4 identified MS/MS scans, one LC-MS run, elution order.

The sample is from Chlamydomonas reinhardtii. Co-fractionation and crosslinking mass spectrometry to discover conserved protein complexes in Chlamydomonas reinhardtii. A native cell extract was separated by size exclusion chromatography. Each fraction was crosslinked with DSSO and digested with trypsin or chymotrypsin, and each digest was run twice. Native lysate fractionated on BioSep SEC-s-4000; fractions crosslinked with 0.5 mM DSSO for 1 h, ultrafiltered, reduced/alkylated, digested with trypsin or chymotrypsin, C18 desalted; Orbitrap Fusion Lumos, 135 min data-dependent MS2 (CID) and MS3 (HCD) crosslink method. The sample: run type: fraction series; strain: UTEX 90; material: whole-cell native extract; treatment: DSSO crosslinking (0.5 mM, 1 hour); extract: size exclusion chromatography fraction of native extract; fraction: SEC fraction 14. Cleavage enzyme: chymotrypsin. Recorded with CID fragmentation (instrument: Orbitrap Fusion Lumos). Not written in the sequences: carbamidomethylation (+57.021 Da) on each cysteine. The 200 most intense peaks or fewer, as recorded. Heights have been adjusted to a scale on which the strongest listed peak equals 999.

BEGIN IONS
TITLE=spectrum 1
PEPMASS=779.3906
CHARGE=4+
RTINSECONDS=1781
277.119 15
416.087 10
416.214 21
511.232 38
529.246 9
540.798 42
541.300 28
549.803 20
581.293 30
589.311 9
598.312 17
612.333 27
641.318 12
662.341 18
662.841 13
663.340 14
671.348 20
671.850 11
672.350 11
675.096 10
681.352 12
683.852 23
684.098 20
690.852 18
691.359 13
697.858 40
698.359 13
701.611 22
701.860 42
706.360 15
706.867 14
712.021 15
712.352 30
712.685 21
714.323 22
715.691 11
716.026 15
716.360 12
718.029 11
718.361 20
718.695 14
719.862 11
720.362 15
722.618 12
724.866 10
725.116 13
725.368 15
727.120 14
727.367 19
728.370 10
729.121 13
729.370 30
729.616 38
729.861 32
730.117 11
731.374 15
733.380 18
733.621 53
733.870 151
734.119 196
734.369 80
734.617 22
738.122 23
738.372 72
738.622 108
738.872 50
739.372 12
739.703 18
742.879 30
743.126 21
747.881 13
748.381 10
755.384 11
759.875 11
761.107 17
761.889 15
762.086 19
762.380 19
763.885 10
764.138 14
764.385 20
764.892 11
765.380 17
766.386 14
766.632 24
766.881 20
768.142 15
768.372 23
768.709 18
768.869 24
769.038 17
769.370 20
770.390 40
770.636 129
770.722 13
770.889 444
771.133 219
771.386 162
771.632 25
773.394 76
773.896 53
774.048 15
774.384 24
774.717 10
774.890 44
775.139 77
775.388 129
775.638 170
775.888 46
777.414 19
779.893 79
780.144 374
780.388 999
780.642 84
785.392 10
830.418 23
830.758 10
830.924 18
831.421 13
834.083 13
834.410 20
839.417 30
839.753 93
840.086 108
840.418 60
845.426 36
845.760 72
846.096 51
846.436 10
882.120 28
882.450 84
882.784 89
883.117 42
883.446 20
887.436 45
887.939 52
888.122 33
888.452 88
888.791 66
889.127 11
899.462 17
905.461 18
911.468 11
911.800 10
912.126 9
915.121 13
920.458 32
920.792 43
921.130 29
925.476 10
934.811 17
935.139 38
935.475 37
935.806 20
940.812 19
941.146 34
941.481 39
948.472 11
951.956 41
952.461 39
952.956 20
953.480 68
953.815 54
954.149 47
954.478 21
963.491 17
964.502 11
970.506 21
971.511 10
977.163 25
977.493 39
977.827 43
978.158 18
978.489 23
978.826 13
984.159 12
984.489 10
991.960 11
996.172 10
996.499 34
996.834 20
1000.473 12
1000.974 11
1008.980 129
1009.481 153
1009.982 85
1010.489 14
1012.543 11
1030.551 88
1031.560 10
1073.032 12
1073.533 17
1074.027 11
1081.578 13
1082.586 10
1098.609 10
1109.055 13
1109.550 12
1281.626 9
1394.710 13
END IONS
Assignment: QGAVGRTTQAKNENNPSGQGRWPVKSAEF
Match confidence: confident
Alternatives: nothing close
PTMs: none; Matched intensity: 34%; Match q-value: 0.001; Source protein: Uncharacterized protein (CHLRE_13g568900v5, A8HS59); Protein's organism: Chlamydomonas reinhardtii
Assignments: {"581.293": "y5", "777.414": "y7 +PV", "963.491": "y8 +W", "681.352": "y12^2", "724.866": "y13^2 +S", "773.394": "y14^2 +P", "830.418": "y15^2 +N", "887.436": "y16^2 +N", "951.956": "y17^2 +E", "1008.980": "y18^2 +N", "1073.032": "y19^2 +K", "715.691": "y19^3", "920.458": "y25^3", "953.480": "y26^3 +V", "977.163": "y27^3 +A", "996.172": "y28^3 +G", "899.462": "b9", "970.506": "b10 +A", "1098.609": "b11 +K", "549.803": "b11^2", "671.348": "b13^2 +NE", "785.392": "b15^2 +NN", "718.029": "b21^3", "845.426": "b24^3 +WPV", "888.122": "b25^3 +K", "940.812": "b27^3 +SA", "277.119": "y2-H2O", "764.385": "y14-H2O^2", "1000.473": "y18-NH3^2", "882.450": "b9-NH3", "1081.578": "b11-NH3", "540.798": "b11-H2O^2", "598.312": "b12-NH3^2", "775.139": "prec-NH3^4", "416.214": "internal-KSAE", "612.333": "internal-PVKSAE", "541.300": "b11-H2O^2 13C", "671.850": "b13^2 13C", "672.350": "b13^2 13C2", "716.026": "y19^3 13C", "716.360": "y19^3 13C2", "718.361": "b21^3 13C", "718.695": "b21^3 13C2", "725.368": "y13^2 13C", "764.892": "y14-H2O^2 13C", "773.896": "y14^2 13C", "775.388": "prec-NH3^4 13C", "775.638": "prec-NH3^4 13C2", "775.888": "prec-NH3^4 13C3", "830.924": "y15^2 13C", "831.421": "y15^2 13C2", "845.760": "b24^3 13C", "846.096": "b24^3 13C2", "846.436": "b24^3 13C3", "883.446": "b9-NH3 13C", "887.939": "y16^2 13C", "888.452": "b25^3 13C", "888.791": "b25^3 13C2", "889.127": "b25^3 13C3", "920.792": "y25^3 13C", "921.130": "y25^3 13C2", "941.146": "b27^3 13C", "941.481": "b27^3 13C2", "952.461": "y17^2 13C", "952.956": "y17^2 13C2", "953.815": "y26^3 13C", "954.149": "y26^3 13C2", "954.478": "y26^3 13C3", "964.502": "y8 13C", "971.511": "b10 13C", "977.493": "y27^3 13C", "977.827": "y27^3 13C2", "978.158": "y27^3 13C3", "1000.974": "y18-NH3^2 13C", "1009.481": "y18^2 13C", "1009.982": "y18^2 13C2", "1010.489": "y18^2 13C3", "1073.533": "y19^2 13C", "1074.027": "y19^2 13C2", "1082.586": "b11-NH3 13C"}

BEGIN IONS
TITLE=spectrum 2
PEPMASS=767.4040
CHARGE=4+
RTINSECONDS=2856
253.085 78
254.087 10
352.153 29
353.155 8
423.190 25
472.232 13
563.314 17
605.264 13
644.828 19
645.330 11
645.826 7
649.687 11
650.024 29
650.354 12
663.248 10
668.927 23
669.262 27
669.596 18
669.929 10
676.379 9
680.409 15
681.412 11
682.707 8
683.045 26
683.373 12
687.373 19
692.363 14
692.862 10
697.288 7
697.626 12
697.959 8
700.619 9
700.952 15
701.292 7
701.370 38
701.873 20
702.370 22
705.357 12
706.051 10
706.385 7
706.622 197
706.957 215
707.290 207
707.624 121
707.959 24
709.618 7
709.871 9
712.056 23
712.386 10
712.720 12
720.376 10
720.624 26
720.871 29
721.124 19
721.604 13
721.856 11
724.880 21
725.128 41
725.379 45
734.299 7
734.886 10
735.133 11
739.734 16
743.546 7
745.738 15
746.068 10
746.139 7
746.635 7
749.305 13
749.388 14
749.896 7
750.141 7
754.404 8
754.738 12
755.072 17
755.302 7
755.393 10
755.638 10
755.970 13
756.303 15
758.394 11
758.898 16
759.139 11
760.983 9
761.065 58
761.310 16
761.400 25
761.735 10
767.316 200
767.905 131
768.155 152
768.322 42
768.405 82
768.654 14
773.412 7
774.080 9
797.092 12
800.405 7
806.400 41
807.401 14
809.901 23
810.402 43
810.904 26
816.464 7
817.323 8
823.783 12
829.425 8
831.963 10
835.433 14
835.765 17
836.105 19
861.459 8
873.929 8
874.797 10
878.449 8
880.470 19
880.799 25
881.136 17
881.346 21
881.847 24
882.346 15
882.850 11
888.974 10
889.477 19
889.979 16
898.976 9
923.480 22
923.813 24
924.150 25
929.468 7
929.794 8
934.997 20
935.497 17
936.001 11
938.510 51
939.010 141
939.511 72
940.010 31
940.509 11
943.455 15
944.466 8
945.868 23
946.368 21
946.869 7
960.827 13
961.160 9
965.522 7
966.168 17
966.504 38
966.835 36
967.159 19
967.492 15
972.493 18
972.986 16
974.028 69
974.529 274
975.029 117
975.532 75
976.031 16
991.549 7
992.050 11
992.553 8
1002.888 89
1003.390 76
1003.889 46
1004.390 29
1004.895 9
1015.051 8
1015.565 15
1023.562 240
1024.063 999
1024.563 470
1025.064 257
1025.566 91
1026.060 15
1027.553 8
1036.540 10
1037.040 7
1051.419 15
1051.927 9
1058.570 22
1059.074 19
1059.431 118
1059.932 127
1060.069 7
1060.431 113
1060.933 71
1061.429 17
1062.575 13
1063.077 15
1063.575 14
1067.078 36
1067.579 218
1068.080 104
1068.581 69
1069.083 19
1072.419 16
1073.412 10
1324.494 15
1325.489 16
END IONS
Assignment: AVQEGNGKTRTQTLDGVIIAAHGADSSRTL
Match confidence: fairly confident
Alternatives: nothing close
PTMs: none; Matched intensity: 9%; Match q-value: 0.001; Source protein: Uncharacterized protein (CHLRE_17g734450v5, A8IW44); Protein's organism: Chlamydomonas reinhardtii
Assignments: {"563.314": "y5", "749.388": "y7 +AD", "806.400": "y8 +G", "943.455": "y9 +H", "472.232": "y9^2", "898.976": "y18^2", "861.459": "y25^3", "880.470": "y26^3 +G", "923.480": "y27^3 +E", "692.862": "y27^4", "966.168": "y28^3 +Q", "724.880": "y28^4", "800.405": "b15^2", "878.449": "b17^2 +GV", "934.997": "b18^2 +I", "991.549": "b19^2 +I", "1062.575": "b21^2 +AA", "754.404": "b22^3 +H", "773.412": "b23^3 +G", "797.092": "b24^3 +A", "835.433": "b25^3 +D", "725.128": "y28^4 13C", "725.379": "y28^4 13C2", "754.738": "b22^3 13C", "755.072": "b22^3 13C2", "807.401": "y8 13C", "835.765": "b25^3 13C", "836.105": "b25^3 13C2", "880.799": "y26^3 13C", "881.136": "y26^3 13C2", "923.813": "y27^3 13C", "924.150": "y27^3 13C2", "935.497": "b18^2 13C", "936.001": "b18^2 13C2", "944.466": "y9 13C", "966.504": "y28^3 13C", "966.835": "y28^3 13C2", "992.050": "b19^2 13C", "992.553": "b19^2 13C2", "1063.077": "b21^2 13C", "1063.575": "b21^2 13C2"}

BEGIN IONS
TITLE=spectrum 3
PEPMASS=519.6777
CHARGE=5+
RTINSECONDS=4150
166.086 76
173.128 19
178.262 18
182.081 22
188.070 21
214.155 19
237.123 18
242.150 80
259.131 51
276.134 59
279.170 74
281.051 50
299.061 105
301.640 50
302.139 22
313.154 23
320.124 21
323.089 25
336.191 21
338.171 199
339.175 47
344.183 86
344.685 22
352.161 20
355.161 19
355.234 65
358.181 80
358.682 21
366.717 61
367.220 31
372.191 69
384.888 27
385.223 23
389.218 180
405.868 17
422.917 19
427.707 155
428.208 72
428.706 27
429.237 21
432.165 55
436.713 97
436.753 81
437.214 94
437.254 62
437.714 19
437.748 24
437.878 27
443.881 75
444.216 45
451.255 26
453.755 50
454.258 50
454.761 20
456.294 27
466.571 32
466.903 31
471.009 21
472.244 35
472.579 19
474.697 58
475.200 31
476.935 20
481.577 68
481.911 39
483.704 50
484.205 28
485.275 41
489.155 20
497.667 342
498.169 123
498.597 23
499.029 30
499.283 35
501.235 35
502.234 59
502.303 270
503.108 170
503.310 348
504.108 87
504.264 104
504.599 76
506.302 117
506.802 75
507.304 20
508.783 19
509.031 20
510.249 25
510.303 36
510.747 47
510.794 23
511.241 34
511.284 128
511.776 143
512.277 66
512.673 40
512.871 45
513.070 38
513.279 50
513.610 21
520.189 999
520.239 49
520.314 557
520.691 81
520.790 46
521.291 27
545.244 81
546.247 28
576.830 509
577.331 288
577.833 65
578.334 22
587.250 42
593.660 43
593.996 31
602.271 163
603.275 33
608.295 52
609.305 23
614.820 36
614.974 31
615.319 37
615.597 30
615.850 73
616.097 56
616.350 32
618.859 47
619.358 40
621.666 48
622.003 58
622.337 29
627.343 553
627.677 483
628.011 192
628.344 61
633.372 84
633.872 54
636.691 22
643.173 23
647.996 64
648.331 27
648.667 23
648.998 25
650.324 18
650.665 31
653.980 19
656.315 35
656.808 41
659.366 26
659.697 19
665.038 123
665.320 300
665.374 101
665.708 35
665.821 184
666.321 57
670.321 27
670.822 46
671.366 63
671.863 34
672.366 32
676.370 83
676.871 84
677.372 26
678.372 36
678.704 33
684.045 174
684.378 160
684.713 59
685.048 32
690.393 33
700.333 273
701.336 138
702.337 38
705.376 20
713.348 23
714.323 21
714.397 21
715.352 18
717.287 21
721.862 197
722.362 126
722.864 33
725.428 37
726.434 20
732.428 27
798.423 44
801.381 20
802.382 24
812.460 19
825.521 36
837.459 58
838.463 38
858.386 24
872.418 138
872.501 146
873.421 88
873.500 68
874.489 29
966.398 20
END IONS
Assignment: CRDIGITRNENIIQLPRLEHF
Match confidence: confident
Alternatives: nothing close
PTMs: only the fixed ones; Matched intensity: 34%; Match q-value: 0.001; Source protein: glutamine--tRNA ligase (CHLRE_14g614900v5, A0A2K3CXL9); Protein's organism: Chlamydomonas reinhardtii
Assignments: {"166.086": "y1 +F", "798.423": "y6", "576.830": "y9^2 +IQL", "384.888": "y9^3", "633.372": "y10^2 +I", "690.393": "y11^2 +N", "593.660": "y14^3 +RNE", "627.343": "y15^3 +T", "665.038": "y16^3 +I", "432.165": "b3 +CRD", "545.244": "b4 +I", "602.271": "b5 +G", "301.640": "b5^2", "715.352": "b6 +I", "358.181": "b6^2", "608.295": "b10^2", "405.868": "b10^3", "665.320": "b11^2 +N", "443.881": "b11^3", "721.862": "b12^2 +I", "481.577": "b12^3", "511.284": "y8-H2O^2", "511.776": "y8-NH3^2", "656.315": "b11-H2O^2", "656.808": "b11-NH3^2", "713.348": "b12-NH3^2", "355.234": "internal-IIQ", "302.139": "b5^2 13C", "358.682": "b6^2 13C", "385.223": "y9^3 13C", "444.216": "b11^3 13C", "481.911": "b12^3 13C", "512.277": "y8-NH3^2 13C", "546.247": "b4 13C", "577.331": "y9^2 13C", "577.833": "y9^2 13C2", "578.334": "y9^2 13C3", "593.996": "y14^3 13C", "603.275": "b5 13C", "627.677": "y15^3 13C", "628.011": "y15^3 13C2", "628.344": "y15^3 13C3", "633.872": "y10^2 13C", "665.374": "y16^3 13C", "665.708": "y16^3 13C2", "665.821": "b11^2 13C", "666.321": "b11^2 13C2", "722.362": "b12^2 13C", "722.864": "b12^2 13C2"}

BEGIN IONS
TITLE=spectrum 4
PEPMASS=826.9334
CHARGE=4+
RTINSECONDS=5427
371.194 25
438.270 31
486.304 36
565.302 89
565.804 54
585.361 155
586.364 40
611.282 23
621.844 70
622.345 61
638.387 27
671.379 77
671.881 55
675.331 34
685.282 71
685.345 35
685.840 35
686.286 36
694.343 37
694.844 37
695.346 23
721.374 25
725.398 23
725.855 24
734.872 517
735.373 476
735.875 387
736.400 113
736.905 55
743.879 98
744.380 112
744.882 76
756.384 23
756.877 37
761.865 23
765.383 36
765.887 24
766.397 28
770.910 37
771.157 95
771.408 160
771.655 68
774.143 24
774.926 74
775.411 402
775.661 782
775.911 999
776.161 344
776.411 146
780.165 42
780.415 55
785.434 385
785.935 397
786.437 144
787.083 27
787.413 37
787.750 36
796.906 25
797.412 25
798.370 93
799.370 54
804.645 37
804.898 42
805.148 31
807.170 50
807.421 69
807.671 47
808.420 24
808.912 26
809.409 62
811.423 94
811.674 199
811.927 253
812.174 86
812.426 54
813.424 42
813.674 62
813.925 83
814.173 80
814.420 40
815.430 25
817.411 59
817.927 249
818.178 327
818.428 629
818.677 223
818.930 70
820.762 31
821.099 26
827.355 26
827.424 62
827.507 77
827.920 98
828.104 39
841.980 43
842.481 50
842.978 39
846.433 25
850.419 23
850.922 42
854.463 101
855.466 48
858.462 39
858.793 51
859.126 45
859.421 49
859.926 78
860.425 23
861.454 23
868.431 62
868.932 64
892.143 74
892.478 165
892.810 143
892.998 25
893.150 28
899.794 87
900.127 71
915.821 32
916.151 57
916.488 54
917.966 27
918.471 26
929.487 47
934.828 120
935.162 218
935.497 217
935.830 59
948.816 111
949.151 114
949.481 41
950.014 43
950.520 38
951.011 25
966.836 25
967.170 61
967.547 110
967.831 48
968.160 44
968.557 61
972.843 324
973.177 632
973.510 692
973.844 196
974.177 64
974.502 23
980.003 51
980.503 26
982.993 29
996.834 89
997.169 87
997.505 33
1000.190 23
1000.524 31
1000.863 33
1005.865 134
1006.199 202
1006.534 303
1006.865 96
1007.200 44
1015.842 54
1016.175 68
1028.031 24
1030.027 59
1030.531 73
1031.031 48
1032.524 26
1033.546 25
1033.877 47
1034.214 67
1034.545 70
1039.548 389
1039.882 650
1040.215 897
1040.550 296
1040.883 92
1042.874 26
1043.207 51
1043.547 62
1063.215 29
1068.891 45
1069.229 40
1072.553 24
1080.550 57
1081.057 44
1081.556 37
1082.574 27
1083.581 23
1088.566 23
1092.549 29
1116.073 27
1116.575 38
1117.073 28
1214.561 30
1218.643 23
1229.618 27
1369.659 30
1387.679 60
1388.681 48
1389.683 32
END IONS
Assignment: TSTVNGATLTKATCDTIVEVLNGGDATKPRTL
Match confidence: confident
Alternatives: nothing close
PTMs: only the fixed ones; Matched intensity: 34%; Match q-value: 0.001
Assignments: {"486.304": "y4", "565.302": "y11^2", "621.844": "y12^2 +L", "671.379": "y13^2 +V", "785.434": "y15^2 +VE", "841.980": "y16^2 +I", "950.014": "y18^2 +DT", "1030.027": "y19^2 +C", "1080.550": "y20^2 +T", "1116.073": "y21^2 +A", "744.380": "y21^3", "787.083": "y22^3 +K", "820.762": "y23^3 +T", "858.462": "y24^3 +L", "892.143": "y25^3 +T", "915.821": "y26^3 +A", "934.828": "y27^3 +G", "1005.865": "y29^3 +VN", "1039.548": "y30^3 +T", "868.431": "b17^2", "917.966": "b18^2 +V", "1088.566": "b21^2 +EVL", "371.194": "b4-H2O", "694.844": "b14-H2O^2", "859.421": "b17-H2O^2", "565.804": "y11^2 13C", "622.345": "y12^2 13C", "671.881": "y13^2 13C", "695.346": "b14-H2O^2 13C", "785.935": "y15^2 13C", "786.437": "y15^2 13C2", "787.413": "y22^3 13C", "787.750": "y22^3 13C2", "821.099": "y23^3 13C", "842.481": "y16^2 13C", "842.978": "y16^2 13C2", "858.793": "y24^3 13C", "859.126": "y24^3 13C2", "859.926": "b17-H2O^2 13C", "860.425": "b17-H2O^2 13C2", "868.932": "b17^2 13C", "892.478": "y25^3 13C", "892.810": "y25^3 13C2", "893.150": "y25^3 13C3", "916.151": "y26^3 13C", "916.488": "y26^3 13C2", "918.471": "b18^2 13C", "935.162": "y27^3 13C", "935.497": "y27^3 13C2", "935.830": "y27^3 13C3", "950.520": "y18^2 13C", "1006.199": "y29^3 13C", "1006.534": "y29^3 13C2", "1006.865": "y29^3 13C3", "1030.531": "y19^2 13C", "1031.031": "y19^2 13C2", "1039.882": "y30^3 13C", "1040.215": "y30^3 13C2", "1040.550": "y30^3 13C3", "1081.057": "y20^2 13C", "1081.556": "y20^2 13C2", "1116.575": "y21^2 13C", "1117.073": "y21^2 13C2"}